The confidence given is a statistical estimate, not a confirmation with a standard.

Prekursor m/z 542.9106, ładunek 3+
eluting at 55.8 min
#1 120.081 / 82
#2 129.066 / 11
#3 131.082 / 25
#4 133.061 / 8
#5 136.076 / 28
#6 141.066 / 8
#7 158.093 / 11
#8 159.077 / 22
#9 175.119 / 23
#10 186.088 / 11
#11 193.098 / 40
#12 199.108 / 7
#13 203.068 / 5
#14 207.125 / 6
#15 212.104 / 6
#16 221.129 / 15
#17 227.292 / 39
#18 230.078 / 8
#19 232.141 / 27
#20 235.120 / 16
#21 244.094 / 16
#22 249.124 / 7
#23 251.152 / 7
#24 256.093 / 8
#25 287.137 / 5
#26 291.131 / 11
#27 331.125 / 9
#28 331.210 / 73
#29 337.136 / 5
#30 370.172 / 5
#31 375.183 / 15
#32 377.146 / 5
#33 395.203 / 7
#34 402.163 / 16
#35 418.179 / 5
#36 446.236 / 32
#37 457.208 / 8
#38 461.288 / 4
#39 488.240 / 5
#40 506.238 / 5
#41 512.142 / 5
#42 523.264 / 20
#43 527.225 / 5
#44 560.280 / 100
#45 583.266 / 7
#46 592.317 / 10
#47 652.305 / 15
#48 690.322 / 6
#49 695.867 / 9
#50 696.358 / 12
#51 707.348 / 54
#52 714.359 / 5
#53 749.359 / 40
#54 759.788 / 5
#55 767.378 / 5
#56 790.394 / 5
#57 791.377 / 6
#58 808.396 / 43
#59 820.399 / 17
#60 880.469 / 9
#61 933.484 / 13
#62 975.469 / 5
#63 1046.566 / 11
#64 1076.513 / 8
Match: ASDQMTGQTFNDVGR
Reliability: 99%
Close rivals: none
Modifications: none; Matched intensity: 61%; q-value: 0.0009; Neutral mass: 1625.710 Da; Order taken from the database: A1-S2, D3-Q4, M5-Q8
Labelled peaks:
#1 120.081 / 82 immonium F
#2 129.066 / 11 unassigned
#3 131.082 / 25 a2
#4 133.061 / 8 unassigned
#5 136.076 / 28 unassigned
#6 141.066 / 8 b2-H2O
#7 158.093 / 11 y1-NH3
#8 159.077 / 22 b2
#9 175.119 / 23 y1
#10 186.088 / 11 GQ internal
#11 193.098 / 40 unassigned
#12 199.108 / 7 unassigned
#13 203.068 / 5 SD internal
#14 207.125 / 6 unassigned
#15 212.104 / 6 unassigned
#16 221.129 / 15 TF-CO internal
#17 227.292 / 39 unassigned
#18 230.078 / 8 ND internal
#19 232.141 / 27 y2
#20 235.120 / 16 unassigned
#21 244.094 / 16 DQ internal
#22 249.124 / 7 TF internal
#23 251.152 / 7 unassigned
#24 256.093 / 8 b3-H2O
#25 287.137 / 5 TGQ internal
#26 291.131 / 11 unassigned
#27 331.125 / 9 SDQ internal
#28 331.210 / 73 y3
#29 337.136 / 5 unassigned
#30 370.172 / 5 unassigned
#31 375.183 / 15 unassigned
#32 377.146 / 5 FND internal
#33 395.203 / 7 unassigned
#34 402.163 / 16 b4
#35 418.179 / 5 QMTG internal
#36 446.236 / 32 y4
#37 457.208 / 8 unassigned
#38 461.288 / 4 unassigned
#39 488.240 / 5 y9-H2O^2+
#40 506.238 / 5 unassigned
#41 512.142 / 5 unassigned
#42 523.264 / 20 unassigned
#43 527.225 / 5 unassigned
#44 560.280 / 100 y5
#45 583.266 / 7 unassigned
#46 592.317 / 10 unassigned
#47 652.305 / 15 unassigned
#48 690.322 / 6 y6-NH3
#49 695.867 / 9 unassigned
#50 696.358 / 12 unassigned
#51 707.348 / 54 y6
#52 714.359 / 5 unassigned
#53 749.359 / 40 unassigned
#54 759.788 / 5 unassigned
#55 767.378 / 5 unassigned
#56 790.394 / 5 y7-H2O
#57 791.377 / 6 y7-NH3
#58 808.396 / 43 y7
#59 820.399 / 17 unassigned
#60 880.469 / 9 unassigned
#61 933.484 / 13 unassigned
#62 975.469 / 5 y9-H2O
#63 1046.566 / 11 unassigned
#64 1076.513 / 8 y10-H2O

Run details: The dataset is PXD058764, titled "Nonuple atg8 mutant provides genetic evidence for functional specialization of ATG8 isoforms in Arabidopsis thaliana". Source organism: Arabidopsis thaliana. Experimental condition: strain: Col-0; material: seedlings, 7-day-old; extract: streptavidin pull-down of biotinylated proteins, on-bead trypsin digest. Digestion of the proteins employed trypsin. Which instrument and fragmentation? Orbitrap Exploris 480 and HCD.